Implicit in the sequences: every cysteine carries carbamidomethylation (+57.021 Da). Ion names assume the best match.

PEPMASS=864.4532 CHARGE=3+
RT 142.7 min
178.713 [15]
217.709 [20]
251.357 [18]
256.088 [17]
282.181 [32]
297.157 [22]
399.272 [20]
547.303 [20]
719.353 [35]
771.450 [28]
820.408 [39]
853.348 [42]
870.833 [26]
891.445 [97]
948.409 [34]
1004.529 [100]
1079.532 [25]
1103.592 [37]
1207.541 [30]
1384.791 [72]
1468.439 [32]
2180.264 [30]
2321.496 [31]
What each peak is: PAL internal at 282.181; QPA internal at 297.157; y5 at 547.303; y7 at 719.353; y8 at 820.408; b7 at 853.348; y9 at 891.445; b8-H2O at 948.409; y10 at 1004.529; y11 at 1103.592; y14 at 1384.791
Top hit: FCSETIDIIQPALVLATGDLTDAK (highly likely)
Chemical formula: C114H187N27O39S | Theoretical neutral mass: 2590.3200 Da | Precursor error: +6.8 ppm | From protein: Transmembrane protein 62 (Tmem62, Q8BXJ9) | Stretches of unproven order: F1-D7, I8-Q10, P11-L13, G18-D19, L20-K24

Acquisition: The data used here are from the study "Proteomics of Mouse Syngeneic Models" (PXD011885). The sample derives from Mus musculus. Recorded for this sample: strain: RENCA; tumor type: renal cancer; extract: membrane-enriched fraction. Cleaved with trypsin. Instrument: Q Exactive, HCD.